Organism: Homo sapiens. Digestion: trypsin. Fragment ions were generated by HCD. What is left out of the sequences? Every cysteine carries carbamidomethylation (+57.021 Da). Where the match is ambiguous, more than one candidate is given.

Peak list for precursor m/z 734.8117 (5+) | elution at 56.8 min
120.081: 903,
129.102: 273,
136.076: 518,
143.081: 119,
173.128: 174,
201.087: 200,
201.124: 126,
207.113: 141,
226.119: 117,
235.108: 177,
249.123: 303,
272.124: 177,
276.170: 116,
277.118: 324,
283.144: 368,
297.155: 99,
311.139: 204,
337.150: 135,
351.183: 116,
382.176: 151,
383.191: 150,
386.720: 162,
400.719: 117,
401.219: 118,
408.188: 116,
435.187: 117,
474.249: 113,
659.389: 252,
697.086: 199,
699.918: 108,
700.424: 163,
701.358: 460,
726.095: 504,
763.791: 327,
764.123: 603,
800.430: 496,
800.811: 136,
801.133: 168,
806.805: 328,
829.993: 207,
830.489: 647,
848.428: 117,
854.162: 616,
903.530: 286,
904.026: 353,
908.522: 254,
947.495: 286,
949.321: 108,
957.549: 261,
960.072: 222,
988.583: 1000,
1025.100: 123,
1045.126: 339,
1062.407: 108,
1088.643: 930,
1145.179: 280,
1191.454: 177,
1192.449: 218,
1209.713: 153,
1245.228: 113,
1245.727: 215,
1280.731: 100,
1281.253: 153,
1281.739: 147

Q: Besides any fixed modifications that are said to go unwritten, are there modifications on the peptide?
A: None to report.

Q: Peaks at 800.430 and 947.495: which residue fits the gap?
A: That is a gap of 147.065, so it matches phenylalanine (F) (residue mass 147.068).

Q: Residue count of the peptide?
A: Residue count: 31.

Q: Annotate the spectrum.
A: [(699.918, "y11++"), (829.993, "y13++ +FL"), (903.530, "y14++ +F"), (960.072, "y15++ +L"), (988.583, "y16++ +G"), (659.389, "y16+++"), (1045.126, "y17++ +I"), (697.086, "y17+++"), (1088.643, "y18++ +S"), (726.095, "y18+++"), (1145.179, "y19++ +I"), (763.791, "y19+++"), (1209.713, "y20++ +E"), (806.805, "y20+++"), (1245.228, "y21++ +A"), (830.489, "y21+++"), (1280.731, "y22++ +A"), (854.162, "y22+++"), (908.522, "y23+++ +Y"), (957.549, "y24+++ +F"), (276.170, "b2+ +FK"), (701.358, "b6+"), (351.183, "b6++"), (800.430, "b7+ +V"), (400.719, "b7++"), (947.495, "b8+ +F"), (474.249, "b8++"), (129.102, "y1-H2O+"), (143.081, "internal AA"), (173.128, "internal IS-CO"), (201.087, "internal AE"), (201.124, "internal IS"), (207.113, "internal YA-CO"), (226.119, "internal PQ"), (235.108, "internal YA"), (272.124, "internal AAE"), (283.144, "internal FY-CO"), (297.155, "internal PQA"), (311.139, "internal FY"), (382.176, "internal FYA"), (435.187, "internal YAAE"), (120.081, "imm. F"), (136.076, "imm. Y"), (401.219, "b7++ M+1"), (700.424, "y11++ M+1"), (764.123, "y19+++ M+1"), (904.026, "y14++ M+1"), (1245.727, "y21++ M+1")]

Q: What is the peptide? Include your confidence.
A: FKEPQAVFYAAEISIGLFFLHKRGIIYRDLK
Certainty: near certain

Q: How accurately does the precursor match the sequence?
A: Calculated m/z: 734.8120; error: -0.4 ppm.

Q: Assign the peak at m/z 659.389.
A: The ion y16+++ gives the peak at m/z 659.389; it corresponds to the last 16 residues (GLFFLHKRGIIYRDLK), charge 3+.